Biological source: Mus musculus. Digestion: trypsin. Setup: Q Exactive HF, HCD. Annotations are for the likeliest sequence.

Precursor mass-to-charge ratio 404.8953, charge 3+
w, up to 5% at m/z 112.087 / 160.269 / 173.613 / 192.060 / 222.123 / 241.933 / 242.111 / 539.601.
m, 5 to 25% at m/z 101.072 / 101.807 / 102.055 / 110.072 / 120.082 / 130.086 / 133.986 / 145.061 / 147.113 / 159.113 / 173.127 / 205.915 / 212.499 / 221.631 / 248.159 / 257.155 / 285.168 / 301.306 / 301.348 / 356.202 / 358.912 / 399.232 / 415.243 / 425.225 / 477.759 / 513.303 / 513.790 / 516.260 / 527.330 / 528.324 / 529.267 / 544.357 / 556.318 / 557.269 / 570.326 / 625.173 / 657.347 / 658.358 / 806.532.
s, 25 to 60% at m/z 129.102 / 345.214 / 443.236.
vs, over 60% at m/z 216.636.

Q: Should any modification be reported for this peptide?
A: No, none to report.

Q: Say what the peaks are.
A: 101.072 -> imm(Q), 112.087 -> imm(R-NH3), 129.102 -> y1-H2O, 130.086 -> y1-NH3, 147.113 -> y1, 222.123 -> b4++, 248.159 -> y2, 257.155 -> y5++, 285.168 -> b2, 345.214 -> y3, 356.202 -> b3, 415.243 -> a4, 425.225 -> b4-H2O, 443.236 -> b4, 513.303 -> y5, 528.324 -> a5, 556.318 -> b5, 570.326 -> y6

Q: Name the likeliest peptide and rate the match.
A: RQASISGPAPTK
Probability correct: 99%

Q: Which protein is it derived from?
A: Synapsin-1 (Syn1, O88935), residues 565 to 576.